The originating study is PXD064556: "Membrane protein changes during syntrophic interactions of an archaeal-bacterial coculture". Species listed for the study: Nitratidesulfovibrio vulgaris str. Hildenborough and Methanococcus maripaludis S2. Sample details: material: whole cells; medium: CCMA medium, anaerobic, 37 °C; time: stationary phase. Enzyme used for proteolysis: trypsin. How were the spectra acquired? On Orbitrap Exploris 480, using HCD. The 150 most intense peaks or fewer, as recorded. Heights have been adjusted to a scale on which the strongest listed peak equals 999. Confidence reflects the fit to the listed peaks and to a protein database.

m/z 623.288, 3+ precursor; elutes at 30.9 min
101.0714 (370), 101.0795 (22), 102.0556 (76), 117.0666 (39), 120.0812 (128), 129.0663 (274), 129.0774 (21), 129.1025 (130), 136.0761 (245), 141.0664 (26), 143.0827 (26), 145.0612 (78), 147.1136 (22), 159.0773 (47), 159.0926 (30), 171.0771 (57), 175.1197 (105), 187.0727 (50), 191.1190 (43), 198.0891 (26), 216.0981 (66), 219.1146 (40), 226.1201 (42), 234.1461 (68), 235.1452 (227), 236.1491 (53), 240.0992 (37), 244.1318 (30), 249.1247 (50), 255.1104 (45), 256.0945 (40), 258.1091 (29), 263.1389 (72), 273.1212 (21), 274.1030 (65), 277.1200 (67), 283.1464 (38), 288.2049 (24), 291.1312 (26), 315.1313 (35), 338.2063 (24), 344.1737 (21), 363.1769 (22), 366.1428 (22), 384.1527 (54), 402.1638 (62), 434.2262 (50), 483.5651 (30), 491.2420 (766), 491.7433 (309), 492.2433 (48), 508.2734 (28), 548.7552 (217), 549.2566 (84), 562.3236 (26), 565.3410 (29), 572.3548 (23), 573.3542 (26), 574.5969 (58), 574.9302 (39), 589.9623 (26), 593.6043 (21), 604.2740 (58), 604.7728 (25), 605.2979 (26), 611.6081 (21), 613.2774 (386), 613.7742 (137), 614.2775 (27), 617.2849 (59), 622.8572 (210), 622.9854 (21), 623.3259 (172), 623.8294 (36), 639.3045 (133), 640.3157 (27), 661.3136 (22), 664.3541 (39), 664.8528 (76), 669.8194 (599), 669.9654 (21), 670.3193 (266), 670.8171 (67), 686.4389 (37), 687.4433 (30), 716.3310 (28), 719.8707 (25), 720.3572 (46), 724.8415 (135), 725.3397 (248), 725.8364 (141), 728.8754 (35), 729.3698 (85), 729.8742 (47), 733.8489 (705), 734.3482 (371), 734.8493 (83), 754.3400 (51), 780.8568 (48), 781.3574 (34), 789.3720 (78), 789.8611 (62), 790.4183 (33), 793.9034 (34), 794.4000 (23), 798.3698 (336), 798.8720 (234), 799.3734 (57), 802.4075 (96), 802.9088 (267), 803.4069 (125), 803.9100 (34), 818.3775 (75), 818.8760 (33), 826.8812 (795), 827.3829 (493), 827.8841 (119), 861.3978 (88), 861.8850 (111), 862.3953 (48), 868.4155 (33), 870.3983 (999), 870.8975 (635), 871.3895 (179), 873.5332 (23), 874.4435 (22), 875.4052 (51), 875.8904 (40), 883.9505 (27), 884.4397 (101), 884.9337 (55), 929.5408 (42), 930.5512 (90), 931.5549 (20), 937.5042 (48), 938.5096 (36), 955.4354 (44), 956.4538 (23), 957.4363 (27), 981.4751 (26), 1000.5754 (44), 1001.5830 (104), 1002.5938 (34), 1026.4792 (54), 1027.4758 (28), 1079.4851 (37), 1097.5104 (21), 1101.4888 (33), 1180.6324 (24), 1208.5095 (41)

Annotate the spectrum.
ion	m/z
y1 +R	175.1197
y3 +FW	508.2734
y4 +M	639.3045
y5 +D	754.3400
y7 +AR	981.4751
y7^2	491.2420
y8^2 +D	548.7552
y9^2 +E	613.2774
y10^2 +L	669.8194
y11^2 +Q	733.8489
y12^2 +E	798.3698
y13^2 +G	826.8812
y14^2 +S	870.3983
b2 +GA	129.0663
b3 +S	216.0981
b4 +G	273.1212
b5 +E	402.1638
y2-NH3	344.1737
y8-NH3	1079.4851
y9-NH3	1208.5095
y9-H2O^2	604.2740
y11-H2O^2	724.8415
y11-NH3^2	725.3397
y12-H2O^2	789.3720
y12-NH3^2	789.8611
y14-H2O^2	861.3978
y14-NH3^2	861.8850
b3-H2O	198.0891
b4-H2O	255.1104
b5-H2O	384.1527
a2	101.0714
p-H2O^3	617.2849
internal-SG-CO	117.0666
internal-AS-H2O	141.0664
internal-SG	145.0612
internal-AS	159.0773
internal-GE	187.0727
internal-EQ-H2O	240.0992
internal-SGE-H2O	256.0945
internal-EQ	258.1091
internal-SGE	274.1030
internal-GEQ	315.1313
E immonium	102.0556
F immonium	120.0812
W immonium	159.0926
y7^2 M+1	491.7433
y7^2 M+2	492.2433
y8^2 M+1	549.2566
y9-H2O^2 M+1	604.7728
y9^2 M+1	613.7742
y9^2 M+2	614.2775
y10^2 M+1	670.3193
y10^2 M+2	670.8171
y11-NH3^2 M+1	725.8364
y11^2 M+1	734.3482
y11^2 M+2	734.8493
y12^2 M+1	798.8720
y12^2 M+2	799.3734
y13^2 M+1	827.3829
y13^2 M+2	827.8841
y14^2 M+1	870.8975

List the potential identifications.
GASGEQLEDARDMFWR, 0.99
Apparently also in the isolation window: VYFEFDKFDLKAESK, charge 3, m/z 622.65; its peaks: y1 147.1136, y2 234.1461, b2 263.1389, y4 434.2262, y5 562.3236, y8 937.5042, y10 1180.6324